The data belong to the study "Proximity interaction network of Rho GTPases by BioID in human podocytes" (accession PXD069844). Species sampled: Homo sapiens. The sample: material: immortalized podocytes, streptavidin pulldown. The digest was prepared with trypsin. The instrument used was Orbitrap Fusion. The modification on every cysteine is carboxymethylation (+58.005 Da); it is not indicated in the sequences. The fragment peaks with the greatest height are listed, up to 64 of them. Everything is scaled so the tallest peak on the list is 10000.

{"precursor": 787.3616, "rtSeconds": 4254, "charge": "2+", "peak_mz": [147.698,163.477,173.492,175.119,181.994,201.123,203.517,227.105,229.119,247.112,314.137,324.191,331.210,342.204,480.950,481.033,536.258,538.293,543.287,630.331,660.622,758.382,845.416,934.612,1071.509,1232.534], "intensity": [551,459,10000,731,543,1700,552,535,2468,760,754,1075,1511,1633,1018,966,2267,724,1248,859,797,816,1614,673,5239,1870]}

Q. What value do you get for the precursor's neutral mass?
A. It is 1572.709 Da, since (m/z − 1.00728) × 2 gives that value.

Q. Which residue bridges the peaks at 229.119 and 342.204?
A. Gap 113.085: leucine or isoleucine (L/I), residue mass 113.084.

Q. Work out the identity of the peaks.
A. [(175.119, "y1 +R"), (331.210, "y3 +GV"), (543.287, "y5 +PN(+0.98)"), (630.331, "y6 +S"), (758.382, "y7 +Q"), (845.416, "y8 +S"), (1071.509, "y10 +PE"), (536.258, "y10^2"), (1232.534, "y11 +C"), (229.119, "b2 +EV"), (342.204, "b3 +L"), (324.191, "b3-18"), (201.123, "a2"), (227.105, "internal-PE"), (314.137, "internal-PES")]

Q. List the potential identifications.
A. EVLCPESQSPN(+0.98)GVR, 0.98

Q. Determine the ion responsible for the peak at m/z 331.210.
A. That's y3 at m/z 331.210, in other words the last 3 residues (GVR), charge 1+.